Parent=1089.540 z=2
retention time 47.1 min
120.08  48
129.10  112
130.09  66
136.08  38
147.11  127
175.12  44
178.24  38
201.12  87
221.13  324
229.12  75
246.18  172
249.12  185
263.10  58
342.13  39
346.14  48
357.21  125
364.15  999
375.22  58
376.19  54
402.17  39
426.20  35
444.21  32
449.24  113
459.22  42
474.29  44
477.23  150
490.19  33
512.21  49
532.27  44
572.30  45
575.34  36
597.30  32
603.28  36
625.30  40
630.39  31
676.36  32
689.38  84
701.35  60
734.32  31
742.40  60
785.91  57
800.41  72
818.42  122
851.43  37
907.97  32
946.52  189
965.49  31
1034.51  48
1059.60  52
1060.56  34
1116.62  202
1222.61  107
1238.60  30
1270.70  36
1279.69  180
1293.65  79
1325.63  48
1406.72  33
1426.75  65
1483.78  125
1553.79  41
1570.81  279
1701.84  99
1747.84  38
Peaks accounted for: y1 +K at 147.11, y2 +V at 246.18, y3 +E at 375.22, y4 +V at 474.29, y5 +T at 575.34, y6 +N at 689.38, y7 +E at 818.42, y8 +K at 946.52, y9 +I at 1059.60, y10 +G at 1116.62, y11 +Y at 1279.69, y12 +F at 1426.75, y13 +G at 1483.78, y14 +S at 1570.81, y14^2+ at 785.91, y15 +M at 1701.84, y15^2+ at 851.43, y16^2+ +L at 907.97, y17^2+ +D at 965.49, b2 +TF at 249.12, b3 +D at 364.15, b4 +L at 477.23, y1-18 at 129.10, y1-17 at 130.09, y3-18 at 357.21, y7-18 at 800.41, y14-17 at 1553.79, b3-18 at 346.14, b4-18 at 459.22, b7-18 at 734.32, a2 at 221.13, a4 at 449.24, internal TV at 201.12, internal DL at 229.12, internal FD at 263.10, internal FDL at 376.19, internal ENTV at 444.21, imm F at 120.08, imm Y at 136.08
Peptide call: TFDLMSGFYGIKENTVEVK, 99%
Modifications: none
Calculated monoisotopic mass: 2177.0715 Da
Intensity explained: 81%
Bond coverage: 17 of 18
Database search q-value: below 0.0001
Observed mass: 2177.065 Da

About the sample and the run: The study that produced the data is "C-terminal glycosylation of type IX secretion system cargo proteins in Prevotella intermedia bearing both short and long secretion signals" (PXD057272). Sample: Prevotella intermedia ATCC 25611 = DSM 20706. The study characterises C-terminal glycosylation and signal cleavage of type IX secretion system cargo proteins in Prevotella intermedia, which carry short or long C-terminal signal domains. Membrane and outer membrane vesicle fractions were partially deglycosylated, separated by SDS-PAGE into gel segments and analysed by LC-MS/MS; culture fluid proteins below 10 kDa were analysed to locate cleavage sites. Sample details: strain: ATCC 25611; medium: brain-heart infusion and tryptic soy broth with hemin, vitamin K and cysteine; time: 24 h growth. Protease used: trypsin. The peptides were measured on Orbitrap Fusion Lumos.